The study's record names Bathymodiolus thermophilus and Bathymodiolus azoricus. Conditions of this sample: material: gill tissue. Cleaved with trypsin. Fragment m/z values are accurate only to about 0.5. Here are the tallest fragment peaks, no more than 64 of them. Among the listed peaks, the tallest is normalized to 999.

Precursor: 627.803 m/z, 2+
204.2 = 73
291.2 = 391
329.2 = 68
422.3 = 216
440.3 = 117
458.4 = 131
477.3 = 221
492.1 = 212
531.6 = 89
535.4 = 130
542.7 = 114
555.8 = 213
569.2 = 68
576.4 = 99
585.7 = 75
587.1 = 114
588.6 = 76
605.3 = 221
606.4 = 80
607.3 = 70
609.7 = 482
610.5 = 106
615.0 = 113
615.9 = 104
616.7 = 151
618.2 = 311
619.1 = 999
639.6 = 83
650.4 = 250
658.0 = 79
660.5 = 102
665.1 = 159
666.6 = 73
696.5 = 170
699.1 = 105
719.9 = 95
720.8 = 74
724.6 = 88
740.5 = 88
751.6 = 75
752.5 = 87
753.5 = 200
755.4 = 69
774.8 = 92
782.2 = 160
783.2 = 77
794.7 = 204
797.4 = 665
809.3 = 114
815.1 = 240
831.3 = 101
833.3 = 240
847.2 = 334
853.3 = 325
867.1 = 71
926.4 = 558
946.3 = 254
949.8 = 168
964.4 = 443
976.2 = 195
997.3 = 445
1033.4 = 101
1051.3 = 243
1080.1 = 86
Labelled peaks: 204.2 (y_2) | 291.2 (y_3) | 329.2 (b_4) | 422.3 (y_4) | 440.3 (b_5-H2O) | 458.4 (b_5) | 535.4 (y_5) | 555.8 (y_10 2+) | 605.3 (b_6) | 606.4 (b_6 iso1) | 619.1 (precursor-H2O 2+) | 650.4 (y_6) | 797.4 (y_7) | 833.3 (b_8) | 926.4 (y_8) | 946.3 (b_9-H2O) | 964.4 (b_9) | 997.3 (y_9) | 1033.4 (b_10-H2O) | 1051.3 (b_10)
Best hit: GSIAEFDIMSGK (prob. 0.99)
Modifications: none
Elemental formula: C54H87N13O19S
Monoisotopic mass: 1253.5962 Da
Backbone bonds with an ion: 9 of 11